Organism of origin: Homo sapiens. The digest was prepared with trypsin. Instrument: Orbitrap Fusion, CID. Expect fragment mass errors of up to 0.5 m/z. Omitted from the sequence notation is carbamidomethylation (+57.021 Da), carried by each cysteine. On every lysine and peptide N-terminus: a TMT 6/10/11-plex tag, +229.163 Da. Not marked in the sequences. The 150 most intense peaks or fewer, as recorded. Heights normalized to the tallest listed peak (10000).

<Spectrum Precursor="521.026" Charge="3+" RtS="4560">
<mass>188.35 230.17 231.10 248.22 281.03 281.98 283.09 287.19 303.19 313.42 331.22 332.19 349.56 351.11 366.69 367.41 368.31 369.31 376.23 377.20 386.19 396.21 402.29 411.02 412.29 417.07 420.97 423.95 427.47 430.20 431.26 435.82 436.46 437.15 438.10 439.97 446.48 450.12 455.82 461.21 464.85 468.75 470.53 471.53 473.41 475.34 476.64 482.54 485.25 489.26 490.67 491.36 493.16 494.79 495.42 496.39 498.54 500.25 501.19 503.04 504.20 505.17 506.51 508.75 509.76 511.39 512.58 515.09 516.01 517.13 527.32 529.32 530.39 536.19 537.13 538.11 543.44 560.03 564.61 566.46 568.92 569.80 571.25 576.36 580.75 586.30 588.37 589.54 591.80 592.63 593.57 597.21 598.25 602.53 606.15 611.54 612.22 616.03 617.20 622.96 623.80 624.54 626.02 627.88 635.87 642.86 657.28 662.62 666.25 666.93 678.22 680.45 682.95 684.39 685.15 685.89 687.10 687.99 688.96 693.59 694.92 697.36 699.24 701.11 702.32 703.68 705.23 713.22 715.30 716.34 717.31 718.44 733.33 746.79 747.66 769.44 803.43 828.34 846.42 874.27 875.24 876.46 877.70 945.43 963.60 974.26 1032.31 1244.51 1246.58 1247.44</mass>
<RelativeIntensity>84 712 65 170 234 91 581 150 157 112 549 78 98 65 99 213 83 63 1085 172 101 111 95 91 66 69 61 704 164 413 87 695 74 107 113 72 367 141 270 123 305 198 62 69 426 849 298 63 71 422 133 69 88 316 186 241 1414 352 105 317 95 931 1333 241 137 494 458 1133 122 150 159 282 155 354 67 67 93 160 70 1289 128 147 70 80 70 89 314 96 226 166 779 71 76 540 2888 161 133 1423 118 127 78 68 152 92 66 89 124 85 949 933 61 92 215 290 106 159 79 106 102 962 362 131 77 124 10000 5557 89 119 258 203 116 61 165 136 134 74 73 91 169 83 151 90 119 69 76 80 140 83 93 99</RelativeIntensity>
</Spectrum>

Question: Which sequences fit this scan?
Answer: TVVSVLKK [very high, 99%]

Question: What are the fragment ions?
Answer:
| m/z | ion |
|---|---|
| 331.22 | b1 |
| 367.41 | y2^2 |
| 376.23 | y1 |
| 377.20 | y1 iso1 |
| 423.95 | y3^2 |
| 430.20 | b2 |
| 431.26 | b2 iso1 |
| 473.41 | y4^2 |
| 511.39 | b3-H2O |
| 515.09 | precursor-H2O^3 |
| 529.32 | b3 |
| 566.46 | y6^2 |
| 593.57 | b7^2 |
| 616.03 | y7^2 |
| 715.30 | b5 |